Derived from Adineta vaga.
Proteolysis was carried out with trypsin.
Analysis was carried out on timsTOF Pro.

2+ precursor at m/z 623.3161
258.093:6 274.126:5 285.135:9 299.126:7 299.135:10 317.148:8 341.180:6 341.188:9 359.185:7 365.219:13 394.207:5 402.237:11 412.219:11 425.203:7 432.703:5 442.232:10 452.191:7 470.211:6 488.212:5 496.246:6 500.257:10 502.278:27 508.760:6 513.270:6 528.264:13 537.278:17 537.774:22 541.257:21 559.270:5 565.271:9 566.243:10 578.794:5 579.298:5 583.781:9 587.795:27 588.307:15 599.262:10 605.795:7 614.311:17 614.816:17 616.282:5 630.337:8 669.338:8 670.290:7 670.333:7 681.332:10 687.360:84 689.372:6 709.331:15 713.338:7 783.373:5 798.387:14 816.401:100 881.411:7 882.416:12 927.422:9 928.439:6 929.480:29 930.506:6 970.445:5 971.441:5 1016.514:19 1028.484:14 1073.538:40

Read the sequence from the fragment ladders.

Since the precursor at m/z 623.3161 has charge 2+, its neutral mass is 1244.618 Da.

y series, read from the C-terminus, starting from water plus a proton (19.018):
y? 365.219: +346.201 = a stretch that the mass alone does not identify
y? 502.278: +137.059 = H
y? 630.337: +128.059 = Q
y? 687.360: +57.023 = G
y? 816.401: +129.041 = E
y? 929.480: +113.079 = L/I
y? 1016.514: +87.034 = S
y? 1073.538: +57.024 = G
What remains between the final y ion and the whole peptide (MH+)? 172.09 = a gap that fits A + T (order open)

b ions read from the N-terminal end; the starting point is a proton (1.007):
b? 317.148: +316.141 = a gap that fits C(+57.02) + R (order open)
b? 559.270: +242.122 = a gap that fits E + L/I, or K + N (order open)
b? 881.411: +322.141 = a stretch that the mass alone does not identify
b? 1028.484: +147.073 = F
Last b ion to whole peptide (MH+, less water): 199.13 = a gap that fits A + K (order open)

These steps get as far as <172.09>GSLEGQHF<199.13>, leaving the gaps open. Any L could be I.

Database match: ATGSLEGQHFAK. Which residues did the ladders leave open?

The gap of 172.09 is AT, calculated 172.085.
The gap of 199.13 is AK, calculated 199.132.
The whole peptide comes to 1244.615 Da, against 1244.618 measured.

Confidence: near certain
Peak identities: 285.135 HF internal | 299.135 b4-H2O | 317.148 b4 | 365.219 y3 | 412.219 b5-H2O | 432.703 b9-NH3++ | 452.191 EGQH internal | 500.257 y9-NH3++ | 502.278 y4 | 508.760 y9++ | 528.264 y10-H2O++ | 537.278 y10++ | 537.774 y10++ isotope | 541.257 b6-H2O | 559.270 b6 | 578.794 y11-H2O++ | 579.298 y11-H2O++ isotope | 587.795 y11++ | 614.311 p-H2O++ | 614.816 p-H2O++ isotope | 630.337 y5 | 670.333 y6-NH3 | 687.360 y6 | 798.387 y7-H2O | 816.401 y7 | 881.411 b9 | 929.480 y8 | 1016.514 y9 | 1028.484 b10 | 1073.538 y10